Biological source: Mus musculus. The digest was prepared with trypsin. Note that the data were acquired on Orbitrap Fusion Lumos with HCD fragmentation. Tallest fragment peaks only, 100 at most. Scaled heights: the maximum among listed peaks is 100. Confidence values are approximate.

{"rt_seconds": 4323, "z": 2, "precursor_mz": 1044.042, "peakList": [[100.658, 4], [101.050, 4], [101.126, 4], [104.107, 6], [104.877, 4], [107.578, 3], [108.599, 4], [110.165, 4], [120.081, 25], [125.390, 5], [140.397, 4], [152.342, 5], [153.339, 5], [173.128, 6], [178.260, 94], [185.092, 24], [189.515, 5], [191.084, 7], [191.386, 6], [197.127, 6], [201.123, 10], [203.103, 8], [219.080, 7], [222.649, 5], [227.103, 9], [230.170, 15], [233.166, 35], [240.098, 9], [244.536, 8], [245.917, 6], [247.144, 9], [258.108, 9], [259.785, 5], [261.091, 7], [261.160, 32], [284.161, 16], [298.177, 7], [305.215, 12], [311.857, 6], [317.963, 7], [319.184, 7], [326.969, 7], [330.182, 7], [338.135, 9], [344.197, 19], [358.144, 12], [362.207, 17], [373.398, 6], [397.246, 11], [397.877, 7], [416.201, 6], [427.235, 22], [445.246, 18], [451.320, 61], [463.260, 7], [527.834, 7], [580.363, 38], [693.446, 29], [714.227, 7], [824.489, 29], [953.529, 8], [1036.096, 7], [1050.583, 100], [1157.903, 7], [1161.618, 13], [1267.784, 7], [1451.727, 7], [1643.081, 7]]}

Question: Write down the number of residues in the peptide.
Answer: Number of residues: 15.

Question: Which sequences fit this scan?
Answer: FLTTVSMEQPEMLEK[TMTpro]
Confidence: firm, 99%

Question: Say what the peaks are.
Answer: 120.08 [immonium F] | 173.13 [internal TV-CO] | 185.09 [internal TT-H2O] | 191.08 [internal SM-CO] | 201.12 [internal TV] | 203.10 [internal TT] | 219.08 [internal SM] | 227.10 [internal PE] | 233.17 [a2] | 240.10 [internal EQ-H2O] | 258.11 [internal EQ] | 261.09 [internal ME] | 261.16 [b2] | 305.22 [tag ion] | 344.20 [b3-H2O] | 358.14 [internal PEM] | 362.21 [b3] | 445.25 [b4-H2O] | 451.32 [y1] | 463.26 [b4] | 580.36 [y2] | 693.45 [y3] | 824.49 [y4] | 953.53 [y5] | 1050.58 [y6] | 1161.62 [y7-NH3]

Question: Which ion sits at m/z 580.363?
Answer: You are looking at y2 at m/z 580.363, which corresponds to the last 2 residues (EK), charge 1+.

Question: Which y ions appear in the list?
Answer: y1, y2, y3, y4, y5 and y6.

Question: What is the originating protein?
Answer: Glutathione S-transferase kappa 1 (Gstk1, Q9DCM2), residues 102 to 116.

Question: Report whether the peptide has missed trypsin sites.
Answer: No.